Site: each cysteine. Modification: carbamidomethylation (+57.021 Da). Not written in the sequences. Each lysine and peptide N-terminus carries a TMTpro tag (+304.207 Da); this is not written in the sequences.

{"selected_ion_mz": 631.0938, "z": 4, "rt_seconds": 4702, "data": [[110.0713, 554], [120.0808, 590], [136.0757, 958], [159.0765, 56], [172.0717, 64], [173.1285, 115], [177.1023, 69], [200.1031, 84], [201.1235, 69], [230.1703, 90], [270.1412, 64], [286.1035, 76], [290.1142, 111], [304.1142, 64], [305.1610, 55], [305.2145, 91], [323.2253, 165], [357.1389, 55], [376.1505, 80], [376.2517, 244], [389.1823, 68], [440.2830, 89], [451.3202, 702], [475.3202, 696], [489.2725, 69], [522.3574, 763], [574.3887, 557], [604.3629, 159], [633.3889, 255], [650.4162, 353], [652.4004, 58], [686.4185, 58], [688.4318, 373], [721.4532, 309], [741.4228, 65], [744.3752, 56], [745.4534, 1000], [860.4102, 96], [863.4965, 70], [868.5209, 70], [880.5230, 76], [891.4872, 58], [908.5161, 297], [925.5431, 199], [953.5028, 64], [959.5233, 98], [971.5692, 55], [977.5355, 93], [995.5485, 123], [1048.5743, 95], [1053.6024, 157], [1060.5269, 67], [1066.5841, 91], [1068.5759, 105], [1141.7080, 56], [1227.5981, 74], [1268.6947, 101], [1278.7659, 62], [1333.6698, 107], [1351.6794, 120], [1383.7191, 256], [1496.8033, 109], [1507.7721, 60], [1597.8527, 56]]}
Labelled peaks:
120.0808 imm F
136.0757 imm Y
159.0765 int SA
172.0717 int NG
173.1285 int TV-CO
200.1031 int AQ
201.1235 int TV
286.1035 int SDT-H2O
304.1142 int SDT
305.2145 whole tag
376.2517 b1
451.3202 y1
475.3202 b2
522.3574 y2
574.3887 b3
633.3889 y3-NH3
650.4162 y3
688.4318 b4
721.4532 y4
745.4534 b5
868.5209 y5
880.5230 a6
891.4872 b6-NH3
908.5161 b6
925.5431 y6
977.5355 b7-H2O
995.5485 b7
1048.5743 b8-H2O
1053.6024 y8
1066.5841 b8
1351.6794 b11-H2O
1507.7721 b13-H2O
Candidate sequences:
1) AVVNGYSASDTVGAGFAQAK 0.99
Chemical formula: C99[13C]14H179N25[15N]4O35
Monoisotopic mass: 2520.3469 Da
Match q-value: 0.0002
Protein match: Heat shock 70 kDa protein 12A (Hspa12a, A0A8I6A691)
Protein positions: 277-296
Species: Rattus norvegicus
Order not shown by the fragments: S9-V12, G13-A14

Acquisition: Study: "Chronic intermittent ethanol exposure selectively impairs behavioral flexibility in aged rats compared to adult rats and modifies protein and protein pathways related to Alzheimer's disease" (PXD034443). This one is from Rattus norvegicus. Enzymatic digestion was performed using trypsin. Recorded on Q Exactive HF.